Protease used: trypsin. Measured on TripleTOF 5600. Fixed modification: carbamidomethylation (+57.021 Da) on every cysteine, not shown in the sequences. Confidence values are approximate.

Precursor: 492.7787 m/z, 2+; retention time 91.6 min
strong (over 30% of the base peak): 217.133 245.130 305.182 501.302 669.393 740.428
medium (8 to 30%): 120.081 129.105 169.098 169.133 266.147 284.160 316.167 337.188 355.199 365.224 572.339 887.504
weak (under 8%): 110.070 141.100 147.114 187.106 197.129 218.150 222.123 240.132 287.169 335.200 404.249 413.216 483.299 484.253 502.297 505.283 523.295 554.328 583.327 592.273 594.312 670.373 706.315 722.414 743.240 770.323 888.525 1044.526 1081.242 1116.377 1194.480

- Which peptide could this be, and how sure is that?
  1. PFAPAPVSAK (0.99)

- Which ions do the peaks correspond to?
  - 120.08: immonium F
- 147.11: y1+
- 169.10: internal AP
- 169.13: internal PV-CO
- 187.11: internal VS
- 197.13: internal PV
- 217.13: a2+
- 218.15: y2+
- 240.13: internal APA
- 245.13: b2+
- 266.15: internal PAP
- 284.16: internal PVS
- 287.17: y3-H2O+
- 305.18: y3+
- 316.17: b3+
- 335.20: y7++
- 337.19: internal APAP
- 355.20: internal APVS
- 404.25: y4+
- 413.22: b4+
- 483.30: y5-H2O+
- 484.25: b5+
- 501.30: y5+
- 554.33: y6-H2O+
- 572.34: y6+
- 669.39: y7+
- 722.41: y8-H2O+
- 740.43: y8+
- 887.50: y9+

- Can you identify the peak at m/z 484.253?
  m/z 484.253 represents b5+, namely the first 5 residues (PFAPA), charge 1+.

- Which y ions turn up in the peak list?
  y1, y2, y3, y4, y5, y6, y7, y8 and y9.

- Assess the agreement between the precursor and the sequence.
  Referenced to the computed m/z of 492.7793, the error is -1.2 ppm.

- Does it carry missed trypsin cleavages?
  Zero missed sites.